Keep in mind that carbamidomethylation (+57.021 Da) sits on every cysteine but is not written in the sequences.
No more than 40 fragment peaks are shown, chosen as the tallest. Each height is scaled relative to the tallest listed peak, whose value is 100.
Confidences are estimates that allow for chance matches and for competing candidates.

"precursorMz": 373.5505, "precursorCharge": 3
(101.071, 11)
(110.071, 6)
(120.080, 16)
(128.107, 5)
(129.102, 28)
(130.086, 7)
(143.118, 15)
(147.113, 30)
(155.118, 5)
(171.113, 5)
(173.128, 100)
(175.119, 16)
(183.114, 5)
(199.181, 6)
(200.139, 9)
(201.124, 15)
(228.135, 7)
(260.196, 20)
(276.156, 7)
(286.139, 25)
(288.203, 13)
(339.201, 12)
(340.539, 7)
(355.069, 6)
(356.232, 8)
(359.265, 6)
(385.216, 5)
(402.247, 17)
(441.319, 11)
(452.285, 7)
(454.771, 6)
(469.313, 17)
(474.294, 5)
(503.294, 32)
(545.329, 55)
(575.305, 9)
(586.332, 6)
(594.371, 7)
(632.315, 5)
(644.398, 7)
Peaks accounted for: 175.12 y1; 288.20 y2; 402.25 y3; 503.29 y4; 356.23 b3; 469.31 b4; 385.22 y3-NH3; 586.33 y5-CH4SO; 632.32 y5-H2O; 339.20 b3-NH3; 452.29 b4-NH3; 441.32 a4
ID: KINIM[+15.9949]TNLR
Estimated confidence: 0.99
Mods: oxidation on M5
Molecular formula: C47H87N15O14S
Precursor error: +1.7 ppm
Intensity explained: 26%
Bond coverage: 6 of 8
Protein match: Ribosome assembly protein RSM22, mitochondrial (RSM22, P36056)
Residues: 252-260
Taxon: Saccharomyces cerevisiae
Observed mass: 1117.630 Da

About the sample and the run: The analysed material came from Saccharomyces cerevisiae. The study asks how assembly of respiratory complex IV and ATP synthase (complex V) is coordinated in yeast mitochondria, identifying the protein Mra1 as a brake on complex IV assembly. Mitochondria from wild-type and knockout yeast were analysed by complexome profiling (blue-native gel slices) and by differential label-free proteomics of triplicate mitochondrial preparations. Sample conditions: material: mitochondria. Digestion enzyme: trypsin. Instrument | Orbitrap Exploris 480.